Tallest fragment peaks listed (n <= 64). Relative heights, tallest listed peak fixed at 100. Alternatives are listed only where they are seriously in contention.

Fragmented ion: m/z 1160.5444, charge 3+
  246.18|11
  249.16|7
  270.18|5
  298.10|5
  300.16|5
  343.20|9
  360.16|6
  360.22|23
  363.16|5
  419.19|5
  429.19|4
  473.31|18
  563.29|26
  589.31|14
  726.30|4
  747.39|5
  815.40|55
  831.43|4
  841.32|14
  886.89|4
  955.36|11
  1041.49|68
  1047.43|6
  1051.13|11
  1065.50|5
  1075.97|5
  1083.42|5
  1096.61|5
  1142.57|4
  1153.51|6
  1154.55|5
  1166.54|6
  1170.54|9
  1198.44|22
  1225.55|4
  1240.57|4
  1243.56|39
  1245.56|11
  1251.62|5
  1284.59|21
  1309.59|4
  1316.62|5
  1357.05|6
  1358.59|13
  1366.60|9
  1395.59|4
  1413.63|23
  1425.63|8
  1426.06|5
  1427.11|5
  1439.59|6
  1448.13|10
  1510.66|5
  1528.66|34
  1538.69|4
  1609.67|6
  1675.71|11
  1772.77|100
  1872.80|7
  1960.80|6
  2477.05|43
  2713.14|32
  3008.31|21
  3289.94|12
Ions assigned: [(246.18, "y2"), (360.22, "y3"), (473.31, "y4"), (300.16, "b3"), (429.19, "b4"), (841.32, "b7"), (955.36, "b8"), (1083.42, "b9"), (1198.44, "b10"), (343.20, "y3-NH3"), (2713.14, "b24-H2O"), (1154.55, "precursor-H2O^3")]
Top candidate: ADIEC(+57.02)HDNQDGTC(+57.02)LVTYRPTEPGTYIINVK (90%)
PTMs: carbamidomethylation on C5 and carbamidomethylation on C13
Chemical formula: C148H231N41O52S2
Theoretical neutral mass: 3478.6133 Da
Error: -0.6 ppm
Matched intensity: 18%
Backbone bonds with an ion: 9 of 29
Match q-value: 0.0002
Precursor neutral mass: 3478.611 Da

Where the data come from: The sample under study is from Schistosoma mansoni. Conditions of this sample: material: male posterior third (back end); time: adult, 45 days after mouse infection; sex: male. Protein digestion was performed with trypsin.